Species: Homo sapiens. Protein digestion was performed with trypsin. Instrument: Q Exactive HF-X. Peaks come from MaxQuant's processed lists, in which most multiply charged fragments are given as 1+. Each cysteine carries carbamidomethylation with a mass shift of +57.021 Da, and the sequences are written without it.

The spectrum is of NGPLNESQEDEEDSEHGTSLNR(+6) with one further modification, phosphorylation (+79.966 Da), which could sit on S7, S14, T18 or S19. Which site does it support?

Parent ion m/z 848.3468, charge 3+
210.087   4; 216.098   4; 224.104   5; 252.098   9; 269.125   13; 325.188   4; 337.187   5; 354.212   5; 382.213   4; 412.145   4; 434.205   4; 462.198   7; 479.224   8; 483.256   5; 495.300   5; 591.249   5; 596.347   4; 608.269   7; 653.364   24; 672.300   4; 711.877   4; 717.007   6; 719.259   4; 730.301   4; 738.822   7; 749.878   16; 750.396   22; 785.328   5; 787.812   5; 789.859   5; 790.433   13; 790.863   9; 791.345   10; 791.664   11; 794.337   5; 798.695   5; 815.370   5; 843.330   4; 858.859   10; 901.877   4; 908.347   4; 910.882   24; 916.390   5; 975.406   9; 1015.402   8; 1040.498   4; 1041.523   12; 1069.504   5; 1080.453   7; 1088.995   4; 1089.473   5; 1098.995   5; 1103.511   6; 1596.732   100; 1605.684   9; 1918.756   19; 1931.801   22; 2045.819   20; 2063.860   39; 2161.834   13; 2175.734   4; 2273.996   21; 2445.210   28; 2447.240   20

The modification resides on S14; written in full, NGPLNESQEDEEDS(ph)EHGTSLNR(+6). Localization to S14 is in line with y(5) at 596.347, y(6) at 653.364 and y(7) at 790.433; localization to T18 is not. Ion(s) y(4) at 495.300, y(6) at 653.364 and y(7) at 790.433: match for S14, no match for S19. The ion evidence from y(12)++ at 730.301 and y(13)++ at 787.812 matches a modified S14 and not a modification on S7.

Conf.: very high, 99%
Peak labels:
| m/z | ion |
|---|---|
| 252.098 | b(3)-NH3 |
| 269.125 | b(3) |
| 325.188 | internal PLN |
| 382.213 | b(4) |
| 479.224 | b(5)-NH3 |
| 495.300 | y(4) |
| 596.347 | y(5) |
| 608.269 | b(6)-NH3 |
| 653.364 | y(6) |
| 730.301 | y(12)++ |
| 738.822 | y(13)-H3PO4++ |
| 787.812 | y(13)++ |
| 790.433 | y(7) |
| 843.330 | y(14)-H2O++ |
| 910.882 | y(16)-H3PO4++ |
| 975.406 | y(17)-H3PO4++ |
| 1015.402 | y(17)-H2O++ |
| 1088.995 | y(19)-H3PO4++ |
| 1103.511 | y(10)-H3PO4 |
| 1605.684 | y(14)-H3PO4 |
| 1918.756 | y(16) |
| 2063.860 | y(18)-H3PO4 |
| 2161.834 | y(18) |
| 2273.996 | y(20)-H3PO4 |